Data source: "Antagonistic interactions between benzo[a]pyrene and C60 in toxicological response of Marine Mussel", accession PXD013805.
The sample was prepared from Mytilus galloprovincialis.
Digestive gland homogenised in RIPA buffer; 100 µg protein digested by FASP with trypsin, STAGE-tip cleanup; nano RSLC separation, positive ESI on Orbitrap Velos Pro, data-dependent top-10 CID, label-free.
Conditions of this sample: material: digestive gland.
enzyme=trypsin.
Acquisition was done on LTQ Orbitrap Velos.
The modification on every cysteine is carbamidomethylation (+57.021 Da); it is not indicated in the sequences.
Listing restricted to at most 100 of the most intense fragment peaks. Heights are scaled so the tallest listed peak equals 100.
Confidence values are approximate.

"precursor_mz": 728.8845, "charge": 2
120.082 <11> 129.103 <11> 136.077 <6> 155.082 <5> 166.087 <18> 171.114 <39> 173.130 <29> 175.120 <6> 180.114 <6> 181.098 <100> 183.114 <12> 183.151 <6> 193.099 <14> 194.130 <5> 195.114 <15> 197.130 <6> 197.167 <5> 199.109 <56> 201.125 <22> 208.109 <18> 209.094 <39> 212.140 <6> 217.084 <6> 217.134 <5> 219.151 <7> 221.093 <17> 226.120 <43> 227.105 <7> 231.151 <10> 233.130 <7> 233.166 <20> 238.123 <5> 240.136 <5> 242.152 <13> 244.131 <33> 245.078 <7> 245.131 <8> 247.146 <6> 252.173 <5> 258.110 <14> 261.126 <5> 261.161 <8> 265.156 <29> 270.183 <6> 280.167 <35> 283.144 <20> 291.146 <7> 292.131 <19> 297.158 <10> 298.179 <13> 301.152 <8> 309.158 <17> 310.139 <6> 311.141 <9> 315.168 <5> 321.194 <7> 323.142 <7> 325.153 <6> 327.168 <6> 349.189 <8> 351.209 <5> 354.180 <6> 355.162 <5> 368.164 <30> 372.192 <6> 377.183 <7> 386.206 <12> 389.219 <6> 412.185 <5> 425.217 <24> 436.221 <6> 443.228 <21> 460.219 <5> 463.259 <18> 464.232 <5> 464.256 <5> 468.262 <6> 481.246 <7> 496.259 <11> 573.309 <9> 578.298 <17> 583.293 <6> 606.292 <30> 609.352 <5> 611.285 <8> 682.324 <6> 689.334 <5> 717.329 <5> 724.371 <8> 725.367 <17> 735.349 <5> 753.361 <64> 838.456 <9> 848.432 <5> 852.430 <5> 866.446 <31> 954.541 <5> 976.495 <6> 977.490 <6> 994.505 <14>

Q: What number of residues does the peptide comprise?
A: It contains 13 residues.

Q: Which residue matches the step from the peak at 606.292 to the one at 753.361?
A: Gap of 147.069 observed, consistent with residue mass 147.068 for phenylalanine (F).

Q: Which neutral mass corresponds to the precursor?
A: By the relation M = (m/z − 1.00728) × 2, M is 1455.754 Da.

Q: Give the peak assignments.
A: 166.087 -> y1 +F, 265.156 -> y2 +V, 463.259 -> y4 +PT, 258.110 -> b3 +AAD, 386.206 -> b4 +K, 443.228 -> b5 +G, 606.292 -> b6 +Y, 753.361 -> b7 +F, 377.183 -> b7 2+, 866.446 -> b8 +I, 994.505 -> b9 +Q, 247.146 -> y2-H2O, 573.309 -> y5-H2O, 425.217 -> b5-H2O, 735.349 -> b7-H2O, 848.432 -> b8-H2O, 976.495 -> b9-H2O, 578.298 -> a6, 725.367 -> a7, 838.456 -> a8, 280.167 -> PTV-H2O internal, 298.179 -> PTV internal, 301.152 -> DKG internal, 309.158 -> QPT-H2O internal, 315.168 -> ADK internal, 327.168 -> QPT internal, 349.189 -> KGY internal, 368.164 -> GYF internal, 372.192 -> ADKG internal, 389.219 -> FIQ internal, 481.246 -> GYFI internal, 496.259 -> KGYF internal, 120.082 -> imm(F), 136.077 -> imm(Y), 977.490 -> b9-H2O isotope

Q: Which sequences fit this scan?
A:
1. AADKGYFIQPTVF [confident, 99%]

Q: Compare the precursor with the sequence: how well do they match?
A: The error is +10.0 ppm, given a calculated m/z of 728.8772.